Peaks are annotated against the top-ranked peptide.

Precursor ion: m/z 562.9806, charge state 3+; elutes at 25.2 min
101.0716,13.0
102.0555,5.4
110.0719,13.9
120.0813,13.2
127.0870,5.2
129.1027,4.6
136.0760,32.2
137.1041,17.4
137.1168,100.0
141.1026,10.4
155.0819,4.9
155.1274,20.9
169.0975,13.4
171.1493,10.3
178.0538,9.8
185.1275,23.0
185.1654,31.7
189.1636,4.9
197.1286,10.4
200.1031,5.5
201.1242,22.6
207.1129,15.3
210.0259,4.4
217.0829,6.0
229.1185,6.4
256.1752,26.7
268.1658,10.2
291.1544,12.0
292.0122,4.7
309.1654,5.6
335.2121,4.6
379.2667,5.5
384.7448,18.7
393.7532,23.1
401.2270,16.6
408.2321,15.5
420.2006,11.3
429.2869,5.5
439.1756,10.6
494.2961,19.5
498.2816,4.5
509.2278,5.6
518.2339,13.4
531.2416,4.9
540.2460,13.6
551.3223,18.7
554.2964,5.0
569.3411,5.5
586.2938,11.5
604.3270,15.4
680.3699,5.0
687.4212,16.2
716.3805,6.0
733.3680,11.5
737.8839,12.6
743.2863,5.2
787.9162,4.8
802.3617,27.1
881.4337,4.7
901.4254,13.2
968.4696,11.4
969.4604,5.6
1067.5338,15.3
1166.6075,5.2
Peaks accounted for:
- y1, 155.1274
- y2, 256.1752
- y5, 586.2938
- y7, 802.3617
- y8, 901.4254
- b3, 379.2667
- b4, 494.2961
- b5, 551.3223
- b6, 687.4212
- b7++, 393.7532
- b13++, 716.3805
- y1-H2O, 137.1168
- b6-H2O++, 335.2121
- b7-H2O++, 384.7448
- DGK[Label:13C(6)15N(2)] internal, 309.1654
- VDGK[Label:13C(6)15N(2)] internal, 408.2321
- immonium E, 102.0555
First choice: R[Label:13C(6)15N(4)]IVDGK[Label:13C(6)15N(2)]VVSETNDTK[Label:13C(6)15N(2)], confident
Formula: C51[13C]18H121N13[15N]8O26 | Matched intensity: 40% | Observed mass: 1685.920 Da | Residues whose order the peaks leave open: R1-V3, S9-E10, T11-D13

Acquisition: The study looks for host proteins near annexin A3 (ANXA3) in hepatitis C virus-infected hepatoma cells, using BioID2 proximity labeling with SILAC quantification. ANXA3-BioID2 or BioID2-only cells, HCV-infected or uninfected, were biotin-labeled. SILAC-labeled Huh7.5 cells, biotin labeling, streptavidin pull-down of mixed light/heavy lysates, SDS-PAGE and in-gel trypsin digestion; nanoAcquity C18 60 min gradient, Q Exactive DDA top15 HCD. Recorded for this sample: organism: Homo sapiens; hepatitis C virus; strain: Huh7.5; material: cell lysate streptavidin pull-down; extract: biotinylated proteins, streptavidin enrichment, in-gel trypsin digest. Digestion protease: trypsin. Spectra from Q Exactive, fragmentation method HCD.